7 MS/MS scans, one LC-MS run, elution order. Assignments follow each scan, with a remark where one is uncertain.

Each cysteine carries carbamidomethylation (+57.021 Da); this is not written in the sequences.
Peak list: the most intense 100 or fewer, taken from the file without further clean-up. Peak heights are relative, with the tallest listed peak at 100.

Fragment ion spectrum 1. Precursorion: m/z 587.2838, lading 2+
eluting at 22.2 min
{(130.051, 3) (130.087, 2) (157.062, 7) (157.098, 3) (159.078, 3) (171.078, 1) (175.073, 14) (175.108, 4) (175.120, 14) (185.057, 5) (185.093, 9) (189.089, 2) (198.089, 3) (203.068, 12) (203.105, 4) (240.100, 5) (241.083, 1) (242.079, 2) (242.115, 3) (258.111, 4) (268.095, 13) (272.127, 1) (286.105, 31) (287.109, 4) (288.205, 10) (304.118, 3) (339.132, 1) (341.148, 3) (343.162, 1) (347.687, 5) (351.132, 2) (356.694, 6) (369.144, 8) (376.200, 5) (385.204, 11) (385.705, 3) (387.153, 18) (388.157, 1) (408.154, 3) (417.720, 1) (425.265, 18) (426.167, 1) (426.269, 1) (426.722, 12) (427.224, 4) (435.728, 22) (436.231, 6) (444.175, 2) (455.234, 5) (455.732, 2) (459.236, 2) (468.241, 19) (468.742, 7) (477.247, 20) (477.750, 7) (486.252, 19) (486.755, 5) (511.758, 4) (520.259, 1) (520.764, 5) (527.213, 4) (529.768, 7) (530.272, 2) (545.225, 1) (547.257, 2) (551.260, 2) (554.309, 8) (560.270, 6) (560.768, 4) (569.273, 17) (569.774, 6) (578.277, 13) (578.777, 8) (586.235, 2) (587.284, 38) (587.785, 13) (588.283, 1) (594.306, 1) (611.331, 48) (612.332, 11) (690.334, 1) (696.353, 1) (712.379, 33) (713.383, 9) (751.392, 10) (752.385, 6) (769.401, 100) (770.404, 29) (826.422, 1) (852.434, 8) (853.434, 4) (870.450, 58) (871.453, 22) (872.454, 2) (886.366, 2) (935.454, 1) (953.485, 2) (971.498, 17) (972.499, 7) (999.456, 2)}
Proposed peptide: N[Deamidated]STTGTGEHLR [99%]
Modified residues: deamidation on N1; Error: +9.3 ppm; Neutral mass: 1172.553 Da
Labelled peaks: y1 at 175.120; y2 at 288.205; y3 at 425.265; y4 at 554.309; y5 at 611.331; y6 at 712.379; y6++ at 356.694; y7 at 769.401; y7++ at 385.204; y8 at 870.450; y8++ at 435.728; y9 at 971.498; y9++ at 486.252; y10++ at 529.768; b2 at 203.068; b3 at 304.118; b9 at 886.366; y5-NH3 at 594.306; y6-H2O++ at 347.687; y7-H2O at 751.392; y7-H2O++ at 376.200; y8-H2O at 852.434; y8-H2O++ at 426.722; y9-H2O at 953.485; y9-H2O++ at 477.247; y10-H2O++ at 520.764; b2-H2O at 185.057; b3-H2O at 286.105; b4-H2O at 387.153; b5-H2O at 444.175; b6-H2O at 545.225; a2 at 175.073; p-H2O++ at 578.277; p++ at 587.284; internal TG at 159.078; internal ST-H2O at 171.078; internal TT-CO at 175.108; internal TT-H2O at 185.093; internal ST at 189.089; internal TT at 203.105; b3-H2O M+1 at 287.109; y7++ M+1 at 385.705; b4-H2O M+1 at 388.157; y3 M+1 at 426.269; y8-H2O++ M+1 at 427.224; y8++ M+1 at 436.231; y9-H2O++ M+1 at 477.750; y9++ M+1 at 486.755; y10++ M+1 at 530.272; p-H2O++ M+1 at 578.777; p++ M+1 at 587.785; p++ M+2 at 588.283; y5 M+1 at 612.332; y6 M+1 at 713.383; y7 M+1 at 770.404; y8-H2O M+1 at 853.434; y8 M+1 at 871.453; y8 M+2 at 872.454; y9 M+1 at 972.499

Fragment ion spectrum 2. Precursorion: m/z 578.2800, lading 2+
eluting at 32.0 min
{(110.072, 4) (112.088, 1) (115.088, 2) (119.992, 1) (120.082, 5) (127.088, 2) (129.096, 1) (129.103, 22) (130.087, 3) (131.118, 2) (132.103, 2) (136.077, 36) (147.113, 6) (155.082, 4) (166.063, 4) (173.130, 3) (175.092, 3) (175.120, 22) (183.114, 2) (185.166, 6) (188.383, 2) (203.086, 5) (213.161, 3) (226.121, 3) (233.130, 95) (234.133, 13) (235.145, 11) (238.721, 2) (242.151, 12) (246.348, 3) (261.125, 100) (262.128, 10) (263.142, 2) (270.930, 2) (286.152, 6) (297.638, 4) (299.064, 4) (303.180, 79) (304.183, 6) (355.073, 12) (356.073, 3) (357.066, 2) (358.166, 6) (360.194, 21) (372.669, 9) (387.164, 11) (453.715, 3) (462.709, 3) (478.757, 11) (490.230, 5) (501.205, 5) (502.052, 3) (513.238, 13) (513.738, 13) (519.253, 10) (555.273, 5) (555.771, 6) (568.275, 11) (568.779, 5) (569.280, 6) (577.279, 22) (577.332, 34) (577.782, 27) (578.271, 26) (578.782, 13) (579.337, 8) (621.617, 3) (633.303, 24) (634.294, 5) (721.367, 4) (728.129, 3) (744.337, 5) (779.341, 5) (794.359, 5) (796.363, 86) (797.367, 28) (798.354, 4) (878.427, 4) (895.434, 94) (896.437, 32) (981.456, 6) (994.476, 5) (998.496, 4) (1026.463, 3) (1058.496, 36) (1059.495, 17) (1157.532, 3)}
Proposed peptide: PYVYNTDQR [99%]
Modified residues: none; Error: +8.5 ppm; Neutral mass: 1154.545 Da
Labelled peaks: y1 at 175.120; y2 at 303.180; y4 at 519.253; y5 at 633.303; y6 at 796.363; y7 at 895.434; y8 at 1058.496; b2 at 261.125; b3 at 360.194; y2-NH3 at 286.152; y6-NH3 at 779.341; a2 at 233.130; internal YV-CO at 235.145; internal YV at 263.142; R-NH3 immonium at 112.088; Y immonium at 136.077; a2 M+1 at 234.133; b2 M+1 at 262.128; y2 M+1 at 304.183; y6 M+1 at 797.367; y7 M+1 at 896.437; y8 M+1 at 1059.495

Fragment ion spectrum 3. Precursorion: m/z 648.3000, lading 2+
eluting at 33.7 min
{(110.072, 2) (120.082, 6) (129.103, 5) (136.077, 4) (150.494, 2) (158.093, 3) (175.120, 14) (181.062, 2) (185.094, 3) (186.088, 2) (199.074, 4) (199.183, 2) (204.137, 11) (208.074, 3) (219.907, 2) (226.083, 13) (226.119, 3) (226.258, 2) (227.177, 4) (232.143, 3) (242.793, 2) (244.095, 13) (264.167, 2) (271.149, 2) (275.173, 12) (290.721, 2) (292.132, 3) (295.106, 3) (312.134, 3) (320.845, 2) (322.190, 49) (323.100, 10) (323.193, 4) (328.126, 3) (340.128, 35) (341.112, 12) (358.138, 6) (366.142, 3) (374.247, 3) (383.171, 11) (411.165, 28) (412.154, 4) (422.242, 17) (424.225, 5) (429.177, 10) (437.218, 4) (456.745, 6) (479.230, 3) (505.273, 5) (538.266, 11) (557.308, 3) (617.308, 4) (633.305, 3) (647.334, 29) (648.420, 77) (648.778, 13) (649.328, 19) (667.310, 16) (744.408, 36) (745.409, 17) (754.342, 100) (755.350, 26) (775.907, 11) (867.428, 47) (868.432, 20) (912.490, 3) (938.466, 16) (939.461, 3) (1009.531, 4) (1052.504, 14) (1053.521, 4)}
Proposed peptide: ENNAISETDFR [99%]
Modified residues: none; Error: +5.0 ppm; Neutral mass: 1294.585 Da
Labelled peaks: y1 at 175.120; y2 at 322.190; y3 at 437.218; y4 at 538.266; y5 at 667.310; y6 at 754.342; y7 at 867.428; y8 at 938.466; y9 at 1052.504; b2 at 244.095; b3 at 358.138; b4 at 429.177; y1-NH3 at 158.093; b2-H2O at 226.083; b3-H2O at 340.128; b3-NH3 at 341.112; b4-H2O at 411.165; b4-NH3 at 412.154; internal NA at 186.088; F immonium at 120.082; y2 M+1 at 323.193; y6 M+1 at 755.350; y7 M+1 at 868.432; y8 M+1 at 939.461

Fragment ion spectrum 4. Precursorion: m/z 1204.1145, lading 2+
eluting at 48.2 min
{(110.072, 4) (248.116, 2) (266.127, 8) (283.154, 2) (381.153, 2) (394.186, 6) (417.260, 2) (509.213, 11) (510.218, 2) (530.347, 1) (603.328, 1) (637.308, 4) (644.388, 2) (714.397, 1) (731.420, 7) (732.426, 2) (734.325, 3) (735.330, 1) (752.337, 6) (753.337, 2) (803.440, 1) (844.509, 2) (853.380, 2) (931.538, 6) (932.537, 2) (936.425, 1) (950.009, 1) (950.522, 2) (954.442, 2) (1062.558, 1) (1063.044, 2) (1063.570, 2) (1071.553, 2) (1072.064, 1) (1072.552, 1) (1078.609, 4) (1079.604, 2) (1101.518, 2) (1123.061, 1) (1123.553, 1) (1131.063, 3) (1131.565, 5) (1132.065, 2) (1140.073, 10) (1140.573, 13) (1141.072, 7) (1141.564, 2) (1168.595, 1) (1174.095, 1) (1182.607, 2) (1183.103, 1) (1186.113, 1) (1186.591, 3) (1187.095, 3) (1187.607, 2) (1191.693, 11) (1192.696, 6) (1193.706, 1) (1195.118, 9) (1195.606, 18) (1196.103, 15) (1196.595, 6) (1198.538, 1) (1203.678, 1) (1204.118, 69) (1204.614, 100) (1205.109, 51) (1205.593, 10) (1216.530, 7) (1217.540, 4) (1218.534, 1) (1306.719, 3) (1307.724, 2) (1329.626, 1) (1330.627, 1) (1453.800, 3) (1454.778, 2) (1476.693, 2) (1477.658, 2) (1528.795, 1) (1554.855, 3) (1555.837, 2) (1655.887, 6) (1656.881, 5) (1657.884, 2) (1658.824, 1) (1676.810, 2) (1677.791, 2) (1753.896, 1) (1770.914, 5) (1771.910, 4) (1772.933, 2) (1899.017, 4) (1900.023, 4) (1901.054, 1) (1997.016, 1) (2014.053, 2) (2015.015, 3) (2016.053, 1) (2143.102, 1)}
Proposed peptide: AGHQDKDTTFDLFSISNINRK [99%]
Modified residues: none; Error: +9.0 ppm; Neutral mass: 2406.214 Da
Labelled peaks: y3 at 417.260; y4 at 530.347; y5 at 644.388; y6 at 731.420; y7 at 844.509; y8 at 931.538; y9 at 1078.609; y10 at 1191.693; y11 at 1306.719; y12 at 1453.800; y13 at 1554.855; y14 at 1655.887; y15 at 1770.914; y16 at 1899.017; y16++ at 950.009; y17 at 2014.053; y18++ at 1071.553; y19++ at 1140.073; y20++ at 1168.595; b3 at 266.127; b4 at 394.186; b5 at 509.213; b6 at 637.308; b7 at 752.337; b8 at 853.380; b9 at 954.442; b10 at 1101.518; b11 at 1216.530; b12 at 1329.626; b13 at 1476.693; b15 at 1676.810; b20++ at 1131.063; y6-NH3 at 714.397; y15-NH3 at 1753.896; y17-NH3 at 1997.016; y18-H2O++ at 1062.558; y18-NH3++ at 1063.044; y19-NH3++ at 1131.565; b3-H2O at 248.116; b7-H2O at 734.325; b9-H2O at 936.425; b11-H2O at 1198.538; p-H2O++ at 1195.118; p-NH3++ at 1195.606; p++ at 1204.118; internal HQD at 381.153; H immonium at 110.072; b5 M+1 at 510.218; y6 M+1 at 732.426; b7-H2O M+1 at 735.330; b7 M+1 at 753.337; y8 M+1 at 932.537; y9 M+1 at 1079.604; y19-NH3++ M+1 at 1132.065; y19++ M+1 at 1140.573; y19++ M+2 at 1141.072; y19++ M+3 at 1141.564; y10 M+1 at 1192.696; y10 M+2 at 1193.706; p-NH3++ M+1 at 1196.103; p-NH3++ M+2 at 1196.595; p++ M+1 at 1204.614; p++ M+2 at 1205.109; b11 M+1 at 1217.540; b11 M+2 at 1218.534; y11 M+1 at 1307.724; b12 M+1 at 1330.627; y14 M+1 at 1656.881; y14 M+2 at 1657.884; y15 M+1 at 1771.910; y16 M+1 at 1900.023

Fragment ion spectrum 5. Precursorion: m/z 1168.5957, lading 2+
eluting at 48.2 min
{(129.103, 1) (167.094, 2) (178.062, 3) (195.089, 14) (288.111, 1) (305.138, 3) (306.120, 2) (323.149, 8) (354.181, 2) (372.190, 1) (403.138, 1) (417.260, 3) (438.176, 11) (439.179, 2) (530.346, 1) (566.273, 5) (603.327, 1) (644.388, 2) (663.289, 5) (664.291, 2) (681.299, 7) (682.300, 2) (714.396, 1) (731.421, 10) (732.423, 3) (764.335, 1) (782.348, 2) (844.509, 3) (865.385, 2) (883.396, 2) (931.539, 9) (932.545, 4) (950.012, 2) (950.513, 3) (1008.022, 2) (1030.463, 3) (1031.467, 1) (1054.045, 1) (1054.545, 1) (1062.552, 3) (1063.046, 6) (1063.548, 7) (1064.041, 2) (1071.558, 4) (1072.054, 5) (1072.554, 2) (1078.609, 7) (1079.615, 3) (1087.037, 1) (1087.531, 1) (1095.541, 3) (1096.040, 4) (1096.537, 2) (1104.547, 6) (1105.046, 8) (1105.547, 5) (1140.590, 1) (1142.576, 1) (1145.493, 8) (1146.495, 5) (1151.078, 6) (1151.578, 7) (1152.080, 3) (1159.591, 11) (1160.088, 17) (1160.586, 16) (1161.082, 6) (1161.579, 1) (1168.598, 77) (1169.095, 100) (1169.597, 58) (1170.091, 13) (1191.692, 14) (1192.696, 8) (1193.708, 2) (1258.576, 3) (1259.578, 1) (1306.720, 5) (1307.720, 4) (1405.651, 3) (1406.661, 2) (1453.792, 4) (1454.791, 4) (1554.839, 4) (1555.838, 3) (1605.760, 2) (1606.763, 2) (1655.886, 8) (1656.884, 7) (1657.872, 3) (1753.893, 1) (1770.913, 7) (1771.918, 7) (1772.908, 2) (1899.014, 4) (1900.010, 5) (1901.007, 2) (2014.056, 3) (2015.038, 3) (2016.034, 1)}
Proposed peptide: GHQDKDTTFDLFSISNINRK [99%]
Modified residues: none; Error: +9.1 ppm; Neutral mass: 2335.177 Da
Labelled peaks: y3 at 417.260; y4 at 530.346; y5 at 644.388; y6 at 731.421; y7 at 844.509; y8 at 931.539; y9 at 1078.609; y10 at 1191.692; y11 at 1306.720; y12 at 1453.792; y13 at 1554.839; y14 at 1655.886; y15 at 1770.913; y16 at 1899.014; y16++ at 950.012; y18++ at 1071.558; b2 at 195.089; b3 at 323.149; b4 at 438.176; b5 at 566.273; b6 at 681.299; b7 at 782.348; b8 at 883.396; b9 at 1030.463; b10 at 1145.493; b11 at 1258.576; b12 at 1405.651; b14 at 1605.760; b19++ at 1095.541; y1-H2O at 129.103; y6-NH3 at 714.396; y15-NH3 at 1753.893; y18-H2O++ at 1062.552; y18-NH3++ at 1063.046; b3-H2O at 305.138; b3-NH3 at 306.120; b6-H2O at 663.289; b7-H2O at 764.335; b8-H2O at 865.385; b19-NH3++ at 1087.037; a2 at 167.094; p-H2O++ at 1159.591; p-NH3++ at 1160.088; p++ at 1168.598; internal QDK at 372.190; b4 M+1 at 439.179; b6-H2O M+1 at 664.291; b6 M+1 at 682.300; y6 M+1 at 732.423; y8 M+1 at 932.545; y16++ M+1 at 950.513; b9 M+1 at 1031.467; y18-NH3++ M+1 at 1063.548; y18-NH3++ M+2 at 1064.041; y18++ M+1 at 1072.054; y18++ M+2 at 1072.554; y9 M+1 at 1079.615; b19-NH3++ M+1 at 1087.531; b19++ M+1 at 1096.040; b19++ M+2 at 1096.537; b10 M+1 at 1146.495; p-NH3++ M+1 at 1160.586; p-NH3++ M+2 at 1161.082; p-NH3++ M+3 at 1161.579; p++ M+1 at 1169.095; p++ M+2 at 1169.597; p++ M+3 at 1170.091; y10 M+1 at 1192.696; y10 M+2 at 1193.708; b11 M+1 at 1259.578; y11 M+1 at 1307.720; b12 M+1 at 1406.661; y12 M+1 at 1454.791; y13 M+1 at 1555.838; b14 M+1 at 1606.763; y14 M+1 at 1656.884; y15 M+1 at 1771.918; y15 M+2 at 1772.908; y16 M+1 at 1900.010; y16 M+2 at 1901.007

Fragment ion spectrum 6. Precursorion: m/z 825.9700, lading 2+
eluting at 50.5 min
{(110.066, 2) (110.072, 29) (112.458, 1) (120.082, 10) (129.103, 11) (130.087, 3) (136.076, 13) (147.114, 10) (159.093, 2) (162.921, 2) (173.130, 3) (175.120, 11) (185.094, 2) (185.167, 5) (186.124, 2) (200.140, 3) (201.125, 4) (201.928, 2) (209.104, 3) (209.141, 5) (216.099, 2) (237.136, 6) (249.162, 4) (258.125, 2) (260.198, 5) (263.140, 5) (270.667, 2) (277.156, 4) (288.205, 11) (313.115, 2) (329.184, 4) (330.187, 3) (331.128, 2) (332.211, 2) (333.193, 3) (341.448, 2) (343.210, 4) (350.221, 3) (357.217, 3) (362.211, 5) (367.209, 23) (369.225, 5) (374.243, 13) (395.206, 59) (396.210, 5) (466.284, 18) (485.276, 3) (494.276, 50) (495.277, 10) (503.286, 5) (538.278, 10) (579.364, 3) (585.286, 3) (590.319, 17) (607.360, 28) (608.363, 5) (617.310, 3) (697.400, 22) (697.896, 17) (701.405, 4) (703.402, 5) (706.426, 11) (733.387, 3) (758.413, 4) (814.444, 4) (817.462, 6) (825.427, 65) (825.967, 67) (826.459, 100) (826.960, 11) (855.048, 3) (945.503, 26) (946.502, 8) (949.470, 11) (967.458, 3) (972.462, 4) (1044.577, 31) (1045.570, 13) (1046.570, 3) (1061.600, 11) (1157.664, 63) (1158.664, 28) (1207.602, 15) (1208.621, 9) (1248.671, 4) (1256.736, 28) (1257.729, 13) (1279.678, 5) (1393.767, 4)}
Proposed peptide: SGLHVLVNQLSENLK [99%]
Modified residues: none; Error: +9.3 ppm; Neutral mass: 1649.925 Da
Labelled peaks: y1 at 147.114; y2 at 260.198; y3 at 374.243; y4 at 503.286; y5 at 590.319; y6 at 703.402; y8 at 945.503; y9 at 1044.577; y10 at 1157.664; y11 at 1256.736; y12++ at 697.400; b4 at 395.206; b5 at 494.276; b6 at 607.360; b7 at 706.426; y1-H2O at 129.103; y1-NH3 at 130.087; y3-NH3 at 357.217; y4-H2O at 485.276; y7-NH3 at 814.444; a4 at 367.209; a5 at 466.284; a6 at 579.364; p-NH3++ at 817.462; p++ at 825.967; internal LS-CO at 173.130; internal LS at 201.125; internal HV-CO at 209.141; internal HV at 237.136; internal SEN-H2O at 313.115; internal QLS at 329.184; internal SEN at 331.128; internal LHV at 350.221; H immonium at 110.072; b4 M+1 at 396.210; b5 M+1 at 495.277; b6 M+1 at 608.363; y12++ M+1 at 697.896; y8 M+1 at 946.502; y10 M+1 at 1158.664; y11 M+1 at 1257.729

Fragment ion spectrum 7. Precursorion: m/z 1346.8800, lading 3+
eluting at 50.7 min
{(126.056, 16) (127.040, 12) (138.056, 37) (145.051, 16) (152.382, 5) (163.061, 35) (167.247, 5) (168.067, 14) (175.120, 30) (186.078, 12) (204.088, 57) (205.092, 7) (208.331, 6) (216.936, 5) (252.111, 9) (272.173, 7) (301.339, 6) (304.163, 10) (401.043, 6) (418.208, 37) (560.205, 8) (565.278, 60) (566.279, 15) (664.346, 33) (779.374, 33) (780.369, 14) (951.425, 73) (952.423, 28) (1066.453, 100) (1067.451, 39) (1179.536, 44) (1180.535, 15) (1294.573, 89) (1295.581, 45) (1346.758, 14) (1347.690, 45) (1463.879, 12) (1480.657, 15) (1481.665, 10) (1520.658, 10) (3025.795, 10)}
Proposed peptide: DNCPYVHNPAQIDTDNN[Deamidated]GEGDACSVDIDGDDVFNER [50%]; or DN[Deamidated]CPYVHNPAQIDTDNNGEGDACSVDIDGDDVFNER [10%]; or DNCPYVHNPAQIDTDN[Deamidated]NGEGDACSVDIDGDDVFNER [10%]; or DNCPYVHN[Deamidated]PAQIDTDNNGEGDACSVDIDGDDVFNER [5%]
Neutral mass: 4037.618 Da
Labelled peaks (top candidate): y1 at 175.120; y2 at 304.163; y3 at 418.208; y4 at 565.278; y5 at 664.346; y6 at 779.374; y8 at 951.425; y9 at 1066.453; y10 at 1179.536; y11 at 1294.573; y13 at 1480.657; internal HN at 252.111; y4 M+1 at 566.279; y8 M+1 at 952.423; y9 M+1 at 1067.451; y10 M+1 at 1180.535; y11 M+1 at 1295.581; y13 M+1 at 1481.665

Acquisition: The sample was obtained from Homo sapiens. MS2 fragmentation method: HCD.